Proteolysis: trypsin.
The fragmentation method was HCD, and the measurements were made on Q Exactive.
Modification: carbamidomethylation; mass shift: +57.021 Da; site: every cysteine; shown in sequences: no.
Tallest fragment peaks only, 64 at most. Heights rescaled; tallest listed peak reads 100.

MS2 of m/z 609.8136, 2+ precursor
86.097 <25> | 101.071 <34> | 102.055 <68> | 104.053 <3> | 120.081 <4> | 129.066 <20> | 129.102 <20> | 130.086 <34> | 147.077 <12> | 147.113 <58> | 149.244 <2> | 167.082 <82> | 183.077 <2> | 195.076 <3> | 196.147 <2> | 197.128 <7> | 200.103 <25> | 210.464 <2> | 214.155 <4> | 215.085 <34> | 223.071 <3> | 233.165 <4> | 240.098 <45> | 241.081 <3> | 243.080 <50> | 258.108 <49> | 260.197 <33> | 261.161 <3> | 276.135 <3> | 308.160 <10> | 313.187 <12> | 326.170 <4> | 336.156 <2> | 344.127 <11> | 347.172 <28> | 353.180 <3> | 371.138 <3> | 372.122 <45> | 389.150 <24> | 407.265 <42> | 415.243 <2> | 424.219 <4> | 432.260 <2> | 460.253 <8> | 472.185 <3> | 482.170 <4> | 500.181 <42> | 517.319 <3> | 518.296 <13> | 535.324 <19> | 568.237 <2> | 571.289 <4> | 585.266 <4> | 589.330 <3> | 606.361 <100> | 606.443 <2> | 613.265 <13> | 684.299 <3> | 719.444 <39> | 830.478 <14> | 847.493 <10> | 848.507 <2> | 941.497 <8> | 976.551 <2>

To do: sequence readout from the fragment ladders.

The precursor has m/z 609.8136 and charge 2+, which gives a neutral mass of 1217.613 Da.

Reading from the C-terminal end, the y series starts at water plus a proton (19.018):
y1 147.113: +128.095 = K
y2 260.197: +113.084 = L/I
y3 407.265: +147.068 = F
y4 535.324: +128.059 = Q
y5 606.361: +71.037 = A
y6 719.444: +113.083 = L/I
y8 976.551: +257.107 = perhaps A + W, or E + Q (order unknown)
From the last y ion to the whole peptide (MH+): 242.07 = an unresolved gap

From a start of one proton (1.007), the b ions read from the N-terminal end:
b ion 243.080: +242.073 = an unresolved gap
b ion 372.122: +129.042 = E
b ion 500.181: +128.059 = Q
b ion 613.265: +113.084 = L/I
b ion 684.299: +71.034 = A

Combined: [242.073]EQLAQFLK. These steps give only the mass of each gap. Leu and Ile weigh the same, so both are written L.

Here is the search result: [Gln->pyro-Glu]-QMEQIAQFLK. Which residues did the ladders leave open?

242.073 Da is [Gln->pyro-Glu]-QM, whose residues add up to 242.073.
Total: 1217.611 Da calculated, 1217.613 Da from the precursor.

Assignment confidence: near certain
Assigned peaks: 86.10 [imm(L/I)] | 101.07 [imm(Q)] | 102.06 [imm(E)] | 104.05 [imm(M)] | 120.08 [imm(F)] | 129.10 [y1-H2O] | 130.09 [y1-NH3] | 147.11 [y1] | 200.10 [int(AQ)] | 215.09 [a2] | 233.17 [int(FL-CO)] | 240.10 [int(EQ-H2O)] | 243.08 [b2] | 258.11 [int(EQ)] | 260.20 [y2] | 261.16 [int(FL)] | 276.14 [int(QF)] | 313.19 [int(QIA)] | 344.13 [a3] | 347.17 [int(AQF)] | 371.14 [int(MEQ-H2O)] | 372.12 [b3] | 389.15 [int(MEQ)] | 407.27 [y3] | 460.25 [int(IAQF)] | 472.19 [a4] | 482.17 [b4-H2O] | 500.18 [b4] | 518.30 [y4-NH3] | 535.32 [y4] | 585.27 [a5] | 589.33 [y5-NH3] | 606.36 [y5] | 613.27 [b5] | 684.30 [b6] | 719.44 [y6] | 830.48 [y7-NH3] | 976.55 [y8]